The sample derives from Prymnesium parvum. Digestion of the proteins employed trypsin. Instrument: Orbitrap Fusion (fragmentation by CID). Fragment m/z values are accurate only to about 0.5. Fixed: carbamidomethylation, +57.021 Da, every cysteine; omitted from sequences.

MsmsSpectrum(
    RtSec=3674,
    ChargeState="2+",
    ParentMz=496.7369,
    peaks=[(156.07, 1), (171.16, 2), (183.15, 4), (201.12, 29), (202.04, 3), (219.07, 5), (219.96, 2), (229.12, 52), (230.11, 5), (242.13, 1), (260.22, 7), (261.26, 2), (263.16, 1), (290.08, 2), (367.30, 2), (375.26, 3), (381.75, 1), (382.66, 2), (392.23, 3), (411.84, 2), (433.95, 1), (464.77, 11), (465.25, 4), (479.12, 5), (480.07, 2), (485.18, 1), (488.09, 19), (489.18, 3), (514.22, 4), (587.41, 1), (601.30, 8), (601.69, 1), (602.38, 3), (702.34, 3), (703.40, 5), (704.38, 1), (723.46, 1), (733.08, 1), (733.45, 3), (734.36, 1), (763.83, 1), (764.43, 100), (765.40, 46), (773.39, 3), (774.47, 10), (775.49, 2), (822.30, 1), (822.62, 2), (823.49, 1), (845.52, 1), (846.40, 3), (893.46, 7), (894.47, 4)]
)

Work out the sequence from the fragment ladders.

Precursor (2+) at m/z 496.7369: neutral mass 991.459 Da.

Series: y; read from: C-terminus; start: water plus a proton (19.018):
y? 367.30: +348.28 = a gap of unknown composition
y? 514.22: +146.92 = F
y? 601.30: +87.08 = S
y? 764.43: +163.13 = Y
y? 893.46: +129.03 = E
End of the y ladder to MH+: 99.01 = V

Beginning at a proton (1.007), read the b ions from the N-terminus:
b2 229.12: +228.11 = a gap consistent with D + L/I, or E + V, or M + P, or N + N
b3 392.23: +163.11 = Y
b4 479.12: +86.89 = S
b? 846.40: +367.28 = a gap of unknown composition
Mass difference, last b ion to MH+ minus H2O: 128.06 = K/Q

Across the two ladders, b 846.40 to the complement of y 367.30: 220.23 = a gap consistent with G + Y

Sequence with mass gaps: VEYSF[220.23 Da](K/Q).

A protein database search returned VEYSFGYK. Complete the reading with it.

220.23: GY, 220.085 by calculation
The peptide's calculated mass is 991.465 Da.

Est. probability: 99%
Identified fragments: 201.12: a2; 229.12: b2; 367.30: y3; 392.23: b3; 479.12: b4; 480.07: b4 iso1; 488.09: parent-H2O^2+; 514.22: y4; 601.30: y5; 764.43: y6; 765.40: y6 iso1; 846.40: b7; 893.46: y7; 894.47: y7 iso1